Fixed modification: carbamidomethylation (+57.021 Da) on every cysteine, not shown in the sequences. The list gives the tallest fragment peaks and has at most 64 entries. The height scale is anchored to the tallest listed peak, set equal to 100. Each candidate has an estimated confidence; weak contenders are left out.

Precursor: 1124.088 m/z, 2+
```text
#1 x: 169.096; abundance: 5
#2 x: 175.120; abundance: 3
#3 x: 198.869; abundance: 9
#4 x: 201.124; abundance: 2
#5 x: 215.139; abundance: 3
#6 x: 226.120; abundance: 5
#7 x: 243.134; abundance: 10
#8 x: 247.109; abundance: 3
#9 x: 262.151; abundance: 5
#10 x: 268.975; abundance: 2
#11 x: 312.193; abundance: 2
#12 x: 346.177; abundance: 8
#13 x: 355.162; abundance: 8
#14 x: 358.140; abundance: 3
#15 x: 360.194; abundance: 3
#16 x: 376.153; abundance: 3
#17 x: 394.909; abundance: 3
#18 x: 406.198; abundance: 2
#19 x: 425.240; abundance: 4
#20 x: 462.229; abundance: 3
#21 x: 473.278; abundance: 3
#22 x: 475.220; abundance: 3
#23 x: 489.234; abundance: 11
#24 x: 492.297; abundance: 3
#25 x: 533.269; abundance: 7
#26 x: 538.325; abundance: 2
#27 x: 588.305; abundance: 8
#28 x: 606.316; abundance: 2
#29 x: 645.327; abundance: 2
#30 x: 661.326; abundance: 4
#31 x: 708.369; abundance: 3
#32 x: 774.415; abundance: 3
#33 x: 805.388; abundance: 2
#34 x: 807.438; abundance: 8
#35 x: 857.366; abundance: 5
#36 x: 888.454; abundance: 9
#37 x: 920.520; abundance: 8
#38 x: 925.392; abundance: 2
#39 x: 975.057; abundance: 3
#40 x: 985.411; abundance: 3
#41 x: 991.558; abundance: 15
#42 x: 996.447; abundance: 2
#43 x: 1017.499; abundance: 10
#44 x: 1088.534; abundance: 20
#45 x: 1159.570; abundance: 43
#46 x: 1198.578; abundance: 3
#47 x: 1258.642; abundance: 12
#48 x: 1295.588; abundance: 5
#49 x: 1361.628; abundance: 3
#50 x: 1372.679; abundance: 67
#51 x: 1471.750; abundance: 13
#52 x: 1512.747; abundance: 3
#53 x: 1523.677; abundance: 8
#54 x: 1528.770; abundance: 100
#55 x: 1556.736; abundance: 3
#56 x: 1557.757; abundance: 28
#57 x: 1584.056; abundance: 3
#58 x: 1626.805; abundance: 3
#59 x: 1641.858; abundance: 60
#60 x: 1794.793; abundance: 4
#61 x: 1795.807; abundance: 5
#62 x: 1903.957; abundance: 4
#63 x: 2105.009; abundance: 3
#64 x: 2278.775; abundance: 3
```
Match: LEYTVIGVNVAAENLQAAESR
Confidence: confident
Chemical formula: C97H159N27O34; Monoisotopic mass: 2246.1543 Da; Intensity explained: 66%; Neutral mass: 2246.161 Da; Order not shown by the fragments: L1-E2, T4-V5, A18-E19
Fragment annotation: 1528.770 (y15), 1372.679 (y13), 1641.858 (y16), 1159.570 (y11), 1088.534 (y10), 1471.750 (y14), 1258.642 (y12), 489.234 (b4-H2O), 243.134 (b2), 1017.499 (y9), 888.454 (y8), 588.305 (b5-H2O), 533.269 (y5), 262.151 (y2), 661.326 (y6), 462.229 (y4), 215.139 (a2), 175.120 (y1), 774.415 (y7), 201.124 (int. TV), 606.316 (b5), 406.198 (b3)

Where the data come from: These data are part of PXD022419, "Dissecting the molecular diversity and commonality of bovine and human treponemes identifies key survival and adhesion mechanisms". Sample details: organism: Treponema phagedenis; material: cell pellet. The enzyme used for digestion was trypsin. Which instrument? Q Exactive.